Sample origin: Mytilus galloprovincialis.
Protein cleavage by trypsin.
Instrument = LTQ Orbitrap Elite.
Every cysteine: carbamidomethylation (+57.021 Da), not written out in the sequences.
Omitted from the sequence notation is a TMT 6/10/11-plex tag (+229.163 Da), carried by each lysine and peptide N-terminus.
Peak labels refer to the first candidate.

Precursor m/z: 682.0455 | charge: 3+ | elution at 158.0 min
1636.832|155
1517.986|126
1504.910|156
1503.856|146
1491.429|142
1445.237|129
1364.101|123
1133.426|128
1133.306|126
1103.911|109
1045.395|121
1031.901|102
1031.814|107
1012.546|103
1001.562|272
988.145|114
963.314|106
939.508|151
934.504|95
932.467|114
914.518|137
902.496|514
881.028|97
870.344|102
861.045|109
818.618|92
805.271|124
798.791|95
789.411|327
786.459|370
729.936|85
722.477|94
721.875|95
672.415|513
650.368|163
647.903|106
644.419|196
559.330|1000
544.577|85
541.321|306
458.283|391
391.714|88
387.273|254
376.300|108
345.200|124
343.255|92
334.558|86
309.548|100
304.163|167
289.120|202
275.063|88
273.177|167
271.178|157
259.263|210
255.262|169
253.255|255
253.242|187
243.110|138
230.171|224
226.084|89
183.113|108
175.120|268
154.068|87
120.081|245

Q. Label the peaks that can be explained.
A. 175.120 (y1); 387.273 (y3); 789.411 (y7); 902.496 (y8); 1001.562 (y9); 345.200 (b1); 458.283 (b2); 559.330 (b3); 672.415 (b4); 786.459 (b5); 914.518 (b6); 271.178 (y2-NH3); 541.321 (b3-H2O); 644.419 (a4); 243.110 (int. NQ); 230.171 (cleaved tag)

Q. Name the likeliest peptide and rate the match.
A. DLTINQEVLSAEDVIR
Confidence: firm

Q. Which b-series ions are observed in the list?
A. b1, b2, b3, b4, b5 and b6.

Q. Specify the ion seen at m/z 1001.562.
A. Assignment for m/z 1001.562: y9, i.e. the last 9 residues (VLSAEDVIR), charge 1+.

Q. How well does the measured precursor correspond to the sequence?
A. theoretical_mz=682.0423; error=+4.7 ppm.

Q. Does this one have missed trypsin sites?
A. The peptide contains none.